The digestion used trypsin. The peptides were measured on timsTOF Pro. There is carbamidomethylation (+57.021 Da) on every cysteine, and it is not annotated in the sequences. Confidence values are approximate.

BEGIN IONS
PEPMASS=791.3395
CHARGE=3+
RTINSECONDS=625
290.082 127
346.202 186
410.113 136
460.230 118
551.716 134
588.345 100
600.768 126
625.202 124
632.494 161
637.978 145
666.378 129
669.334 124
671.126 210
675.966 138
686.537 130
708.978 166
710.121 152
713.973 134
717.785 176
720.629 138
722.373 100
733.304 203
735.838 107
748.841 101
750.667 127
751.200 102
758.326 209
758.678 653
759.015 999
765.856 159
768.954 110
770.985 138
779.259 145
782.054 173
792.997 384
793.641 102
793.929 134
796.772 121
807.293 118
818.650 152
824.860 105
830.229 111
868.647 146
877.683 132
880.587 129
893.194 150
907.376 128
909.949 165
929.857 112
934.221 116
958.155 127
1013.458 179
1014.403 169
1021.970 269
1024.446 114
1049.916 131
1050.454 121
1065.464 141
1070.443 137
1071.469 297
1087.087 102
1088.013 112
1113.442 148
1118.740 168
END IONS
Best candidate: no confident match
Precursor neutral mass: 2370.997 Da